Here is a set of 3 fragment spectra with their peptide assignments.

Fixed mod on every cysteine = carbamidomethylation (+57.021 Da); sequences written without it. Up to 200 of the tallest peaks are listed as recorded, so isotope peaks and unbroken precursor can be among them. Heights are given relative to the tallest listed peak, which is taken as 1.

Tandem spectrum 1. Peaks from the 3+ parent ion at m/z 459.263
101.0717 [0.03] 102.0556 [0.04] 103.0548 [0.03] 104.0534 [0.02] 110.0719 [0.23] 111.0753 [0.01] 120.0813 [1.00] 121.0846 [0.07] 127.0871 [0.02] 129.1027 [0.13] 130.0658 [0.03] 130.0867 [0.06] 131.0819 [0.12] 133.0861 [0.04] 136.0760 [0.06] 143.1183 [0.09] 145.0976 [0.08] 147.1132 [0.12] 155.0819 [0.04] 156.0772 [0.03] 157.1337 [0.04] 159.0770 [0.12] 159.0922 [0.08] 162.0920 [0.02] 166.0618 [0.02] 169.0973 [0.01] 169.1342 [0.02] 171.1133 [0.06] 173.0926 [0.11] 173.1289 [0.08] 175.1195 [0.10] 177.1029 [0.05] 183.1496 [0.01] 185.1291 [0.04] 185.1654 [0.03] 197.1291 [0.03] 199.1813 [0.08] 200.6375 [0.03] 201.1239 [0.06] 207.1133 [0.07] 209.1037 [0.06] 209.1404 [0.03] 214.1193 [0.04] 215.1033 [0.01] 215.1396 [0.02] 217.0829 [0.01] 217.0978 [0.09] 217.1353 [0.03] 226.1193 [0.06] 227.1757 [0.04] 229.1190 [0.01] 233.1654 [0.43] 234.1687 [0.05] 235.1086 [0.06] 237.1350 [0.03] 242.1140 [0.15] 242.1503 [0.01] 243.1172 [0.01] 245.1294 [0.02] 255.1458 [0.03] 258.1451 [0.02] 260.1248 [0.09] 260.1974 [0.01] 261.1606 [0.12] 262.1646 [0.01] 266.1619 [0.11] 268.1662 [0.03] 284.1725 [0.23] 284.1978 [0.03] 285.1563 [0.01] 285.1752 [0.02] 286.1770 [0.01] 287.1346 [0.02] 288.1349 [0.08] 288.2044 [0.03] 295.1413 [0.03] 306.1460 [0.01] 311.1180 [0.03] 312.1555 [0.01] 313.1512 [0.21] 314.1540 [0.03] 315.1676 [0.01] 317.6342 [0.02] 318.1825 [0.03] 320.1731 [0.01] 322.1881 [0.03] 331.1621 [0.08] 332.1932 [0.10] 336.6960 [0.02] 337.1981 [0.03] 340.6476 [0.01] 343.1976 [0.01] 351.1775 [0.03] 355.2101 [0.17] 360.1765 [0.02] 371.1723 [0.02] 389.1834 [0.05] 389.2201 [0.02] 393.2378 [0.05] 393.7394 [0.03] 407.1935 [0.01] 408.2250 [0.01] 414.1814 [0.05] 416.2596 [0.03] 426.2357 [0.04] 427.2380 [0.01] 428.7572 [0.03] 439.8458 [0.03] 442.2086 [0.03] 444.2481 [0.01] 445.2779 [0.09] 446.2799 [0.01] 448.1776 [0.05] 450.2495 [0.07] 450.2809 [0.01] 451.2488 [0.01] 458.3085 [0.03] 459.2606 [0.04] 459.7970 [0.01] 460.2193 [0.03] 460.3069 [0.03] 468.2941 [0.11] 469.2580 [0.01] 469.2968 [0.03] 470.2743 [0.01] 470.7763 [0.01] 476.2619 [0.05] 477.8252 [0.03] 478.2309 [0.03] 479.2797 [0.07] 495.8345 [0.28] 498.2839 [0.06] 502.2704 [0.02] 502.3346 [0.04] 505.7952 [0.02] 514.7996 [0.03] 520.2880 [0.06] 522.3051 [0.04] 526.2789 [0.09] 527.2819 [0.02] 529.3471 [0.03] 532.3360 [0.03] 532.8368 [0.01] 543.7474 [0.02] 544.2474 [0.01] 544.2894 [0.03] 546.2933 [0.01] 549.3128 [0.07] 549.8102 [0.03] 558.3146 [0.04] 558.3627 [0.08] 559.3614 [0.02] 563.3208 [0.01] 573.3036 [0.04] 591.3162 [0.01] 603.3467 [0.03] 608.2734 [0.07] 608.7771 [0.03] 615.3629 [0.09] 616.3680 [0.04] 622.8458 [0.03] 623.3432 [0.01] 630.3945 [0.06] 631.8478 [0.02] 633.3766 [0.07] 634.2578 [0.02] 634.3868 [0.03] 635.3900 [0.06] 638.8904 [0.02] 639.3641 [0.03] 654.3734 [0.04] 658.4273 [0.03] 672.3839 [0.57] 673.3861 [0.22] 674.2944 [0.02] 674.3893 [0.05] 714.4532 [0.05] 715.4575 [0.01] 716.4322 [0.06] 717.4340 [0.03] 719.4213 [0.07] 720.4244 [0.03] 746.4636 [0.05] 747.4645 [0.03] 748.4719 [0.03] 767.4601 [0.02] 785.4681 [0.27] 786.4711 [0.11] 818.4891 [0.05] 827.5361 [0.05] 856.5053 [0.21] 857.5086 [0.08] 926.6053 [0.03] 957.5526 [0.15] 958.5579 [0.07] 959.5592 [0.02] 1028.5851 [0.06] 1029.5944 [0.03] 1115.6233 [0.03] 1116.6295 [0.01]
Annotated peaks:
mz,ion
110.07,H immonium
111.08,H immonium M+1
120.08,F immonium
121.08,F immonium M+1
129.10,y1-H2O
130.09,y1-NH3
131.08,int. SA-CO
143.12,int. LG-CO
145.10,int. AT-CO
147.11,y1
155.08,int. AT-H2O
157.13,int. AL-CO
159.08,int. SA
171.11,int. LG
173.09,int. AT
185.13,int. AL
207.11,int. FS-CO
209.10,int. AH
217.10,int. FS-H2O
233.17,a2
234.17,a2 M+1
235.11,int. FS
242.11,int. SAT-H2O
242.15,int. ALG
243.12,int. SAT-H2O M+1
260.12,int. SAT
261.16,b2
262.16,b2 M+1
266.16,y2-H2O
268.17,int. TAL-H2O
284.17,y2
285.18,y2 M+1
286.18,int. TAL
288.13,int. FSA-H2O
306.15,int. FSA
318.18,int. LGF
322.19,int. LAH
331.16,int. SATA
336.70,y6²⁺
337.20,y3-H2O
343.20,int. TALG
355.21,y3
389.22,int. ALGF
393.24,y7²⁺
393.74,y7²⁺ M+1
407.19,int. FSAT
428.76,y8²⁺
450.28,y4-H2O
459.26,precursor³⁺
468.29,y4
469.26,int. FLAH
469.30,y4 M+1
470.27,y9-H2O²⁺
470.78,y9-H2O²⁺ M+1
479.28,y9²⁺
502.27,b5-H2O
505.80,y10-H2O²⁺
514.80,y10²⁺
549.31,y11-H2O²⁺
549.81,y11-H2O²⁺ M+1
558.31,y11²⁺
563.32,a6
573.30,b6-H2O
591.32,b6
615.36,y5
616.37,y5 M+1
622.85,y12-H2O²⁺
623.34,y12-H2O²⁺ M+1
631.85,y12²⁺
672.38,y6
673.39,y6 M+1
674.39,y6 M+2
785.47,y7
786.47,y7 M+1
856.51,y8
857.51,y8 M+1
957.55,y9
958.56,y9 M+1
959.56,y9 M+2
1028.59,y10
1029.59,y10 M+1
1115.62,y11
1116.63,y11 M+1
Sequences that fit: {"IFSATALGFLAHK": "confident"}
Formula: C66H102N16O16; Calculated mass: 1374.7660 Da; Source protein: Amine oxidase [flavin-containing] B (MAOB, P27338); Observed mass: 1374.767 Da

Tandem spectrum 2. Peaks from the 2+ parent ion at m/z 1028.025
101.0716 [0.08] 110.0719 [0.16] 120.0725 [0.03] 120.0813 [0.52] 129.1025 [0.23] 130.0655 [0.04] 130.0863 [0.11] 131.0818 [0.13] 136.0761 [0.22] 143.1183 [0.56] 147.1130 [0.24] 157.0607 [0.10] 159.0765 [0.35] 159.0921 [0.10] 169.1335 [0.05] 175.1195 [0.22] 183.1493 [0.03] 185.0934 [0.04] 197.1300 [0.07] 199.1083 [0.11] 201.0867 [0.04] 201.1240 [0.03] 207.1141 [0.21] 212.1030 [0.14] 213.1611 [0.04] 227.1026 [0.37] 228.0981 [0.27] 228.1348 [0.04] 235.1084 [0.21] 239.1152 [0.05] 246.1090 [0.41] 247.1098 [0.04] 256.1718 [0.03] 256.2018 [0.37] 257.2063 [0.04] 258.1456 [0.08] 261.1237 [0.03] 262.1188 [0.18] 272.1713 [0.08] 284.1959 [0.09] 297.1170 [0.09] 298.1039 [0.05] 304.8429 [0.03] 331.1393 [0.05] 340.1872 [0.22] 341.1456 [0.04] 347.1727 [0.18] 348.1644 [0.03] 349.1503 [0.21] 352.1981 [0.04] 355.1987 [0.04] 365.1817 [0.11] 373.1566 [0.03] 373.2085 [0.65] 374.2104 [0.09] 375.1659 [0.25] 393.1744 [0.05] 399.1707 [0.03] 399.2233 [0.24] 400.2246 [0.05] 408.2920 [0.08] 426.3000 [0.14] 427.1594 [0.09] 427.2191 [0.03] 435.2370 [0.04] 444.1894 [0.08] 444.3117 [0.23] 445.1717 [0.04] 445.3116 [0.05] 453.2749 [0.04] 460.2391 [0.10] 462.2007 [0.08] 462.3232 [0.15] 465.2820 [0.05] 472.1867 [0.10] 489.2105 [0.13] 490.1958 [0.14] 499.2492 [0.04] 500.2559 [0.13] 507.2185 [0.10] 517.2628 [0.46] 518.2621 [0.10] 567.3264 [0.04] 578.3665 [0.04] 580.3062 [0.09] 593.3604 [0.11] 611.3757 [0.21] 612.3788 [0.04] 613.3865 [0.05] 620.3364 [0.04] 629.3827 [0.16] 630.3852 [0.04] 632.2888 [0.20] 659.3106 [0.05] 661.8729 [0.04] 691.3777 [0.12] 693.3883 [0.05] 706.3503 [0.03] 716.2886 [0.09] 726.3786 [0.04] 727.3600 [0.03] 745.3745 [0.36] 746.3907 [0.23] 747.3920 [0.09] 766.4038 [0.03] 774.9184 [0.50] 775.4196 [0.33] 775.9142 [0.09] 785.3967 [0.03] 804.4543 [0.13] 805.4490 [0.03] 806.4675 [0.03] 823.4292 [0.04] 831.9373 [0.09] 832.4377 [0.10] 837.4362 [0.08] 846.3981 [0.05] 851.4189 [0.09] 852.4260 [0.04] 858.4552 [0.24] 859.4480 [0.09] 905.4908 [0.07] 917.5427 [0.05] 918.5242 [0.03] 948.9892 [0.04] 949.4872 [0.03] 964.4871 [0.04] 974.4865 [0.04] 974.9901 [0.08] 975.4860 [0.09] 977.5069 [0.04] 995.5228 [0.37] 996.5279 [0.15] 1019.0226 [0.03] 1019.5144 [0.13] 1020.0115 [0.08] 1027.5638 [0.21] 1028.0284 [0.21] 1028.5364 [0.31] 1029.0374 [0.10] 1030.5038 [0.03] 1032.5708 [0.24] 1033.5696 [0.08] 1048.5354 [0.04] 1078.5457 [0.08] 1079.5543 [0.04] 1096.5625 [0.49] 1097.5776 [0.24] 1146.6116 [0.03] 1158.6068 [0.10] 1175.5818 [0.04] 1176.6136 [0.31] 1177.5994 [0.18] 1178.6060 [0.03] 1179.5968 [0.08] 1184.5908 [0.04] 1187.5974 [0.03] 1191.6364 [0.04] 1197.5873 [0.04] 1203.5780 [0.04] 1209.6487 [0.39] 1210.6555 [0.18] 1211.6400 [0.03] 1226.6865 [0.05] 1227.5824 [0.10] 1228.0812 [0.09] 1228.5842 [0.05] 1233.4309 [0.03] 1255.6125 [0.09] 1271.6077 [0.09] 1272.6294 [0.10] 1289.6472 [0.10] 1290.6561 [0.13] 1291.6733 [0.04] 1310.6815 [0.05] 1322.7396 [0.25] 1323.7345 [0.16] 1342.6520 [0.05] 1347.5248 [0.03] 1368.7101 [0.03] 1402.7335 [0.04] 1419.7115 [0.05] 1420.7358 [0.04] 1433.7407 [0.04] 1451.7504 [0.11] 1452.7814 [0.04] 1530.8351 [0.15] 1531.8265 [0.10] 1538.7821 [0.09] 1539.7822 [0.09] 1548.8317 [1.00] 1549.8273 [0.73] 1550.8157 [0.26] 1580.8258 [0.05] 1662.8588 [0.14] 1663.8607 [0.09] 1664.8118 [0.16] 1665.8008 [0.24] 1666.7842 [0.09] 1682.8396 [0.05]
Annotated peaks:
mz,ion
110.07,H immonium
120.08,F immonium
129.10,y1-H2O
130.09,y1-NH3
131.08,a2
147.11,y1
159.08,b2
185.09,int. SP
199.11,int. PE-CO
207.11,int. SF-CO
212.10,int. NP
227.10,int. PE
228.10,b3-H2O
235.11,int. SF
239.12,int. TH
246.11,b3
247.11,b3 M+1
258.15,y2-H2O
262.12,int. FN
331.14,int. SFN-H2O
340.19,int. PEL
341.15,int. NPE
349.15,int. SFN
352.20,int. LTH
355.20,y3-H2O
365.18,a4
373.21,y3
374.21,y3 M+1
375.17,b4-H2O
393.17,b4
399.22,int. ILDG
400.22,int. ILDG M+1
460.24,y4
465.28,int. LLTH
489.21,b5-H2O
490.20,b5-NH3
499.25,y5-H2O
507.22,b5
517.26,y5
518.26,y5 M+1
632.29,y6
661.87,y12²⁺
691.38,int. PELLTH
716.29,b7-NH3
727.36,y7-H2O
745.37,y7
766.40,y14-NH3²⁺
774.92,y14²⁺
775.42,y14²⁺ M+1
775.91,y14²⁺ M+2
823.43,y15-NH3²⁺
831.94,y15²⁺
832.44,y15²⁺ M+1
846.40,b8
858.46,y8
948.99,y17²⁺
949.49,y17²⁺ M+1
977.51,y9-H2O
995.52,y9
996.53,y9 M+1
1019.02,precursor-H2O²⁺
1019.51,precursor-NH3²⁺
1020.01,precursor-NH3²⁺ M+1
1028.03,precursor²⁺
1028.54,precursor²⁺ M+1
1029.04,precursor²⁺ M+2
1078.55,y10-H2O
1079.55,y10-H2O M+1
1096.56,y10
1191.64,y11-H2O
1197.59,b11
1209.65,y11
1210.66,y11 M+1
1310.68,b12
1322.74,y12
1323.73,y12 M+1
1530.84,y14-H2O
1531.83,y14-H2O M+1
1538.78,b14
1539.78,b14 M+1
1548.83,y14
1549.83,y14 M+1
1662.86,y15
1663.86,y15 M+1
1664.81,b16-H2O
1665.80,b16-NH3
1682.84,b16
Sequences that fit: {"SASFNPELLTHILDGSPEK": "confident"}
Formula: C91H143N23O31; Calculated mass: 2054.0320 Da; Source protein: Peroxisomal acyl-coenzyme A oxidase 1 (ACOX1, Q15067); Observed mass: 2054.035 Da

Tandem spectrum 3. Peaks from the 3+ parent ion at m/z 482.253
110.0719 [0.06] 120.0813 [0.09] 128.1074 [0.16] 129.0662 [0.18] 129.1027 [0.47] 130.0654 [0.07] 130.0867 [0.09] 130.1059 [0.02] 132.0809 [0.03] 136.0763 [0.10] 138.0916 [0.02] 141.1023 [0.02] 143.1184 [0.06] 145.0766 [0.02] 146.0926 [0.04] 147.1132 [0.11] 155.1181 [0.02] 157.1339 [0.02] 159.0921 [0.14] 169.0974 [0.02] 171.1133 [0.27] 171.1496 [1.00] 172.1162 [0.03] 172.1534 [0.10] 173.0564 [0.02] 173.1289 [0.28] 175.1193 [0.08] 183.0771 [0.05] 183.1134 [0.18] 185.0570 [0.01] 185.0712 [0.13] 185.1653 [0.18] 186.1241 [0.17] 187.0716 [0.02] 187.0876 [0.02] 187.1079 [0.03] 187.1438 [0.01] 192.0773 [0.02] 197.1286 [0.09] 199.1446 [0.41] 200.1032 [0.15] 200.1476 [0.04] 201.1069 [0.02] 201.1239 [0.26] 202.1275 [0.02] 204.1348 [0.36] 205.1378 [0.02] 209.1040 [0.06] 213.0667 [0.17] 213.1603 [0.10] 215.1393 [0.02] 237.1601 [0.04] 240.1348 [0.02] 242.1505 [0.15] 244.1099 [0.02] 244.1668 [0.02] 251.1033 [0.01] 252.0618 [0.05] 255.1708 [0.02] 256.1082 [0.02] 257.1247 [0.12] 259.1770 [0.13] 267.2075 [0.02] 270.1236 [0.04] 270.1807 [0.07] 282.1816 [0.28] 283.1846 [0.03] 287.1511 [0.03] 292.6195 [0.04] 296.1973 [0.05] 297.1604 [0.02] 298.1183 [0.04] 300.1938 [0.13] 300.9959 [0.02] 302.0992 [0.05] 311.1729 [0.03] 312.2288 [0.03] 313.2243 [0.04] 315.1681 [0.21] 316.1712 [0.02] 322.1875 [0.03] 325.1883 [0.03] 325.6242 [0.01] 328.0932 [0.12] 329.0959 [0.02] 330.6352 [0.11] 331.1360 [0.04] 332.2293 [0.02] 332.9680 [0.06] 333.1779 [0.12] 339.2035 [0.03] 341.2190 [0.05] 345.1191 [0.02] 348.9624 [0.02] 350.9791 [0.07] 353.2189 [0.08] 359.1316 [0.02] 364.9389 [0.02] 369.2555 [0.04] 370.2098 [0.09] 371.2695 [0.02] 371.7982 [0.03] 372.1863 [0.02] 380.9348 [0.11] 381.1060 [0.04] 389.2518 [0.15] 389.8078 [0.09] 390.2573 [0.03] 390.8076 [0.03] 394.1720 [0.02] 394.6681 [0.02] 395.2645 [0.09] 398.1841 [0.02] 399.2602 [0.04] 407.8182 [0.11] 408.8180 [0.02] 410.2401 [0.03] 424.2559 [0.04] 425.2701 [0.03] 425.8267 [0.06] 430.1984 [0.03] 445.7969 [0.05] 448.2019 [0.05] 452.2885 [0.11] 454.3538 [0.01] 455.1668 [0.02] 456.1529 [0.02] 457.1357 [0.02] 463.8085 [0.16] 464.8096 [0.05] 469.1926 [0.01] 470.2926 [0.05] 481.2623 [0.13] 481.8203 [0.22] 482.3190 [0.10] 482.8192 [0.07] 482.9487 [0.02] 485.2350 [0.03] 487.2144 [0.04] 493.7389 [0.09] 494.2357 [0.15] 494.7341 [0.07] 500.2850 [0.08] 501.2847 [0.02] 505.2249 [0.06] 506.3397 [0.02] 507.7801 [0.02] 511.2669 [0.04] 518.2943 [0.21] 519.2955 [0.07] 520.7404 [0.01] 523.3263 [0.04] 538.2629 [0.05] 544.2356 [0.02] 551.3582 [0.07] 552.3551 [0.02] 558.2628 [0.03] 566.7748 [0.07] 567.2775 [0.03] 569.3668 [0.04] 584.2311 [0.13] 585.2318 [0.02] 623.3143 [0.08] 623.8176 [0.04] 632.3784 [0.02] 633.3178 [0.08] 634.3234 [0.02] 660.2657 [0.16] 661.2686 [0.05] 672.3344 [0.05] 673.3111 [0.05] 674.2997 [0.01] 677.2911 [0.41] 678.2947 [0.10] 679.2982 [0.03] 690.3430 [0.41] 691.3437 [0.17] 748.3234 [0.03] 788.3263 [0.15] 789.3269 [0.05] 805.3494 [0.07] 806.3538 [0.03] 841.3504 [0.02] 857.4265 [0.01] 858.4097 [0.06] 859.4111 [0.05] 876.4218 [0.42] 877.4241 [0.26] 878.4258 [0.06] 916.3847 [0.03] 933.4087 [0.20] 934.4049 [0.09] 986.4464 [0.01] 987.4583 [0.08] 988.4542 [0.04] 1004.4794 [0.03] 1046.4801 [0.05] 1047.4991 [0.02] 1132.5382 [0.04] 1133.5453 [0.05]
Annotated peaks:
mz,ion
129.10,y1-H2O
130.09,y1-NH3
130.11,y1-H2O M+1
147.11,y1
159.09,W immonium
171.15,a2
172.15,a2 M+1
186.12,y2-H2O
187.11,y2-NH3
199.14,b2
200.15,b2 M+1
204.13,y2
205.14,y2 M+1
242.15,int. LGA
257.12,int. GAQ
270.18,int. VLG
302.10,int. GDE
312.23,b3
315.17,int. EGK
316.17,int. EGK M+1
332.23,y3
341.22,int. VLGA
370.21,int. LGAQ
372.19,int. EGKG
389.25,y4
390.26,y4 M+1
430.20,y8-NH3²⁺
493.74,y9-H2O²⁺
494.24,y9-NH3²⁺
494.73,y9-NH3²⁺ M+1
500.29,y5-H2O
501.28,y5-H2O M+1
518.29,y5
519.30,y5 M+1
538.26,y10²⁺
558.26,y11-NH3²⁺
566.77,y11²⁺
567.28,y11²⁺ M+1
623.31,y12²⁺
623.82,y12²⁺ M+1
633.32,y6
634.32,y6 M+1
672.33,y7-H2O
673.31,y7-NH3
690.34,y7
691.34,y7 M+1
858.41,y8-H2O
859.41,y8-H2O M+1
876.42,y8
877.42,y8 M+1
878.43,y8 M+2
987.46,y9-NH3
988.45,y9-NH3 M+1
1004.48,y9
1132.54,y11
1133.55,y11 M+1
Sequences that fit: {"VVLGAQWGDEGKGK as its M+1 isotope": "probable"}
Formula: C64H102N18O20; Calculated mass: 1442.7518 Da; Observed mass: 1443.737 Da (M+1 peak)

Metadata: Derived from Homo sapiens. The fragments were produced by HCD.